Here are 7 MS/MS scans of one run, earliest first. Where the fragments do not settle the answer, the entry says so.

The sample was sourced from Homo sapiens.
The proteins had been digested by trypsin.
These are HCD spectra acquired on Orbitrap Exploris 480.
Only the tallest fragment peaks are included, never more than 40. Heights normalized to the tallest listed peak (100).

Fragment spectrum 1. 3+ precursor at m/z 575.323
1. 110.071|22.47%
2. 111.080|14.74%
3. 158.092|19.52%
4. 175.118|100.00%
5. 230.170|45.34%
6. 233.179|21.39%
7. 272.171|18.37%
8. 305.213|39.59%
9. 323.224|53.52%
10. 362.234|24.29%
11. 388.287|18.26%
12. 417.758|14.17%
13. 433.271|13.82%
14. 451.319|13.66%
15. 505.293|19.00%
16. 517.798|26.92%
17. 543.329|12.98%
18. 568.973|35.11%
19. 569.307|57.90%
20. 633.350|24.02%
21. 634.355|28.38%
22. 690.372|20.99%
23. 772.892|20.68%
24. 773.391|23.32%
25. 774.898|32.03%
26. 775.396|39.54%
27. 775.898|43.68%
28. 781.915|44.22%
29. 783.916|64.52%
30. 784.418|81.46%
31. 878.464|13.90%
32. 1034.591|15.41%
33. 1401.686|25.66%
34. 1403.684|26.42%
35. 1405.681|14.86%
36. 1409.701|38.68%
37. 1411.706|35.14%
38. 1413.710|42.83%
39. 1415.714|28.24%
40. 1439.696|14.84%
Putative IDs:
- [TMTpro]-GAAGEP[Oxidation]GK[TMTpro]AGER, very low
Matched peaks:
* 175.118 = y(1)
* 1034.591 = y(7)
* 517.798 = y(7)++
* 362.234 = b(1)
* 433.271 = b(2)
* 690.372 = b(5)
* 158.092 = y(1)-NH3
* 305.213 = intact tag

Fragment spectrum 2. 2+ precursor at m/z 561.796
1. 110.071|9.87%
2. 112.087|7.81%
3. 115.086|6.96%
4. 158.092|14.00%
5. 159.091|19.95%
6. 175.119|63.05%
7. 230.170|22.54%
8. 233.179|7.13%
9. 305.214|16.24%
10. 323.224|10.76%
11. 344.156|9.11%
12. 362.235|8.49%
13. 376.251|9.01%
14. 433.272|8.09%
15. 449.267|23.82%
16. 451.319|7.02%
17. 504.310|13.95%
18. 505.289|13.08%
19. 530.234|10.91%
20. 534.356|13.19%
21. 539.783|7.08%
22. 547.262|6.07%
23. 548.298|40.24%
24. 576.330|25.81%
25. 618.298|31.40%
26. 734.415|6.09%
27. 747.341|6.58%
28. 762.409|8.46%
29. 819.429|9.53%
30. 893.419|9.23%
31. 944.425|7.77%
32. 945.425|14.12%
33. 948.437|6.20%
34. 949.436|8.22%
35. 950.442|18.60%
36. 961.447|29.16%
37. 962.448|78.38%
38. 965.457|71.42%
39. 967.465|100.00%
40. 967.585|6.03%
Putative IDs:
- [TMTpro]-AQ[Deamidated]AWGER, high
PTMs: a TMTpro tag on the N-terminus and deamidation on Q2 | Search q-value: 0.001 | From protein: Apolipoprotein E (APOE, P02649) | Protein positions: 225-231 | Order taken from the database: none
Matched peaks:
* 175.119 = y(1)
* 547.262 = y(4)
* 618.298 = y(5)
* 747.341 = y(6)
* 376.251 = b(1)
* 505.289 = b(2)
* 576.330 = b(3)
* 762.409 = b(4)
* 819.429 = b(5)
* 158.092 = y(1)-NH3
* 344.156 = y(3)-NH3
* 530.234 = y(4)-NH3
* 734.415 = a(4)
* 112.087 = imm(R-NH3)
* 159.091 = imm(W)
* 305.214 = intact tag

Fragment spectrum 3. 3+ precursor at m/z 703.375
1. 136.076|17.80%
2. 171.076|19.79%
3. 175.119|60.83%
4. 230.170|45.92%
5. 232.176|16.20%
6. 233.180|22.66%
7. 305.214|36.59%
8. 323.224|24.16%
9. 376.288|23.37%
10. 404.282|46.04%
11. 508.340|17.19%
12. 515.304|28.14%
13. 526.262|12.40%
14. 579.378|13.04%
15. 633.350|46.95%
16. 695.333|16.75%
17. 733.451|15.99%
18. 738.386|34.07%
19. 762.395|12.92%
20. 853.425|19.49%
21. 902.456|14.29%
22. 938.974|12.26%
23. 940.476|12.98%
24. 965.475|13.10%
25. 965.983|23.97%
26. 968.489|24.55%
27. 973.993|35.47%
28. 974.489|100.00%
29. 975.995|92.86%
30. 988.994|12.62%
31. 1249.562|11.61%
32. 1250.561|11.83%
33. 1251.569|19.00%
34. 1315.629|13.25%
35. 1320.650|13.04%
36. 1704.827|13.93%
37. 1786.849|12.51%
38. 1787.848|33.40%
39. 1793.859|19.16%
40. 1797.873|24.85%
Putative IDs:
- [TMTpro]-VNDESTE[Methyl]GK[TMTpro]TSYR, very low
Matched peaks:
* 175.119 = y(1)
* 526.262 = y(4)
* 738.386 = y(10)++
* 1704.827 = y(12)
* 404.282 = b(1)
* 633.350 = b(3)
* 762.395 = b(4)
* 376.288 = a(1)
* 136.076 = imm(Y)
* 305.214 = intact tag

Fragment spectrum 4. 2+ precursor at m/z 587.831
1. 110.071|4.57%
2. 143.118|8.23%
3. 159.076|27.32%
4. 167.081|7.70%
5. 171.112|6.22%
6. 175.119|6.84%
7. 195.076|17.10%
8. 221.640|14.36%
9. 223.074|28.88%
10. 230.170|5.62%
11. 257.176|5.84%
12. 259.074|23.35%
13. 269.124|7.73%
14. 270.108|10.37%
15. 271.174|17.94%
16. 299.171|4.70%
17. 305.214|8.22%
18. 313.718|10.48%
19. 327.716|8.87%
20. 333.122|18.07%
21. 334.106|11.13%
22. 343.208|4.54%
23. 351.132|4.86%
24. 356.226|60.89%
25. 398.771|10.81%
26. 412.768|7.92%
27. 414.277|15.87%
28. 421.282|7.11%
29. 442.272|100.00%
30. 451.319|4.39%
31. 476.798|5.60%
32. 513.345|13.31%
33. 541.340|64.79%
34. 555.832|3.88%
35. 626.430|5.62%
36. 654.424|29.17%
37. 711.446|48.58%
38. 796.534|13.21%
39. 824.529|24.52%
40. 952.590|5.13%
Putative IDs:
- [TMTpro]-HVIGLQM[Oxidation]G, high
PTMs: a TMTpro tag on the N-terminus and oxidation on M7 | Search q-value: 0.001 | From protein: Transgelin (TAGLN, Q01995) | Protein positions: 173-180 | Specificity: one end was not made by the enzyme | Order taken from the database: M7-G8
Matched peaks:
* 223.074 = y(2)
* 351.132 = y(3)
* 442.272 = b(1)
* 541.340 = b(2)
* 654.424 = b(3)
* 711.446 = b(4)
* 356.226 = b(4)++
* 824.529 = b(5)
* 412.768 = b(5)++
* 952.590 = b(6)
* 476.798 = b(6)++
* 159.076 = y(2)-CH4SO
* 333.122 = y(3)-H2O
* 334.106 = y(3)-NH3
* 414.277 = a(1)
* 513.345 = a(2)
* 626.430 = a(3)
* 796.534 = a(5)
* 555.832 = parent-CH4SO++
* 143.118 = internal-IG-CO
* 171.112 = internal-IG
* 299.171 = internal-GLQ
* 110.071 = imm(H)
* 305.214 = intact tag

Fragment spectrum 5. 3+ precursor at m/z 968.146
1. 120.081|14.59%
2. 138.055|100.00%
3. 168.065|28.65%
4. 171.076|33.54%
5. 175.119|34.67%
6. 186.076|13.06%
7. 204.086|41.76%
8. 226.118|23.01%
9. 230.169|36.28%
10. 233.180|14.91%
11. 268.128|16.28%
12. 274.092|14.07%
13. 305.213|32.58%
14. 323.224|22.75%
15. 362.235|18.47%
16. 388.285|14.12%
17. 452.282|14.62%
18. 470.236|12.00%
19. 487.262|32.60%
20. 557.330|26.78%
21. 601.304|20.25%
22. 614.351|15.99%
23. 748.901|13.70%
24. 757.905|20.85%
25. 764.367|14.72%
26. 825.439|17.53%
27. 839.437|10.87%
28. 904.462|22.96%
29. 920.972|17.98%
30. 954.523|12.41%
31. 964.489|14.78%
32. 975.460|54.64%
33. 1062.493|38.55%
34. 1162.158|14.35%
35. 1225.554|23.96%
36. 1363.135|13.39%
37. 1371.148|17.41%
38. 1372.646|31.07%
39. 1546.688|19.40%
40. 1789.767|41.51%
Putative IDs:
- [TMTpro]-FNK[TMTpro]N[Deamidated]NEGTYYSPNYNPQSR, fairly high
- [TMTpro]-FN[Deamidated]K[TMTpro]NNEGTYYSPNYNPQSR, very low
PTMs: a TMTpro tag on the N-terminus, a TMTpro tag on K3 and deamidation on N4 | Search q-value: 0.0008 | From protein: Ceruloplasmin (CP, P00450) | Protein positions: 482-500 | Order taken from the database: N2-N4, G7-T8, P12-N13, P16-S18
Matched peaks (best match):
* 175.119 = y(1)
* 487.262 = y(4)
* 601.304 = y(5)
* 764.367 = y(6)
* 975.460 = y(8)
* 1062.493 = y(9)
* 1225.554 = y(10)
* 1546.688 = y(13)
* 1789.767 = y(15)
* 452.282 = b(1)
* 557.330 = b(4)++
* 614.351 = b(5)++
* 757.905 = b(8)++
* 839.437 = b(9)++
* 920.972 = b(10)++
* 964.489 = b(11)++
* 470.236 = y(4)-NH3
* 748.901 = b(8)-H2O++
* 226.118 = internal-PQ
* 120.081 = imm(F)
* 305.213 = intact tag

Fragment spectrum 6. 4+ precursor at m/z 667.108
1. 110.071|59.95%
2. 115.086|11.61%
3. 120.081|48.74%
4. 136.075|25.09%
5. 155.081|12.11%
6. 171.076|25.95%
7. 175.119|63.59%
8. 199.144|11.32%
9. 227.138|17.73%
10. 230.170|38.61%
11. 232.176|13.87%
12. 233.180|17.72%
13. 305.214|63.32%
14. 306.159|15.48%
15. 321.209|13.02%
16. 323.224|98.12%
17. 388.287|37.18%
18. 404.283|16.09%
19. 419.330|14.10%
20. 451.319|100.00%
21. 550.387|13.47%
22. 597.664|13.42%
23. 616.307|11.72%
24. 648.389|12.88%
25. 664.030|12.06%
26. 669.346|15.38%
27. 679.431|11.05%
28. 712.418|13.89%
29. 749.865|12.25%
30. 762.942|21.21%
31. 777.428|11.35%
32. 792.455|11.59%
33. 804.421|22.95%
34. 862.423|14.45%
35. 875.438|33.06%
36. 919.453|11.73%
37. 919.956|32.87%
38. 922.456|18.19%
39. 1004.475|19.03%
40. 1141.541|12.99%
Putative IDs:
- [TMTpro]-TLEEE[Methyl]AK[TMTpro]THEAQIQEMR, fairly high
PTMs: a TMTpro tag on the N-terminus, methylation on E5 and a TMTpro tag on K7 | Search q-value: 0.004 | From protein: Myosin-9 (MYH9, P35579) | Protein positions: 1175-1191 | Order taken from the database: T1-E3, E5-K7, A11-Q12, I13-E15
Matched peaks:
* 175.119 = y(1)
* 306.159 = y(2)
* 875.438 = y(7)
* 1004.475 = y(8)
* 1141.541 = y(9)
* 648.389 = b(3)
* 777.428 = b(4)
* 712.418 = b(7)++
* 762.942 = b(8)++
* 597.664 = b(10)+++
* 664.030 = b(12)+++
* 110.071 = imm(H)
* 305.214 = intact tag

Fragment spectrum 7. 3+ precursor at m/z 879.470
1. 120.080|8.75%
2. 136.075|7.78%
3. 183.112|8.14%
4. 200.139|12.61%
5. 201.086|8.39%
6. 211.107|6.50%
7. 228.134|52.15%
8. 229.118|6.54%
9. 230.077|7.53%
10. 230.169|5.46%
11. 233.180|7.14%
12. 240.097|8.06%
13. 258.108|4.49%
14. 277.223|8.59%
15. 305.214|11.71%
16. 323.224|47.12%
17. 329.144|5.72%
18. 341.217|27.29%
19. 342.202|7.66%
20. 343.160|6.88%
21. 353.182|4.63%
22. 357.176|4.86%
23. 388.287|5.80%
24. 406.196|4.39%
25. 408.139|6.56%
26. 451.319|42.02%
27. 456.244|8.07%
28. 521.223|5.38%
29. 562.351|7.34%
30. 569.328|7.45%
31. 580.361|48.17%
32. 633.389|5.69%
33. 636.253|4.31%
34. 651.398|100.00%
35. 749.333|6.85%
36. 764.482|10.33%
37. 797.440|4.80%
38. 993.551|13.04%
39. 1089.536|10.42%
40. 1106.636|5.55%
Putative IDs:
- LNLLDLDYELAEQLDNIAEK[TMTpro], high
PTMs: a TMTpro tag on K20 | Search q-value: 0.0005 | From protein: Collagen alpha-3(VI) chain (COL6A3, P12111) | Protein positions: 2008-2027 | Order taken from the database: L1-N2, L4-D5, L6-D7, Y8-E9, L10-Q13, D15-N16
Matched peaks:
* 451.319 = y(1)
* 580.361 = y(2)
* 651.398 = y(3)
* 764.482 = y(4)
* 993.551 = y(6)
* 1106.636 = y(7)
* 228.134 = b(2)
* 341.217 = b(3)
* 569.328 = b(5)
* 797.440 = b(7)
* 1089.536 = b(9)
* 562.351 = y(2)-H2O
* 633.389 = y(3)-H2O
* 211.107 = b(2)-NH3
* 200.139 = a(2)
* 201.086 = internal-AE
* 229.118 = internal-LD
* 230.077 = internal-DN
* 240.097 = internal-EQ-H2O
* 258.108 = internal-EQ
* 329.144 = internal-AEQ
* 342.202 = internal-LLD
* 343.160 = internal-LDN
* 357.176 = internal-QLD
* 406.196 = internal-YEL
* 408.139 = internal-DYE
* 456.244 = internal-NLLD
* 521.223 = internal-LDYE
* 136.075 = imm(Y)
* 305.214 = intact tag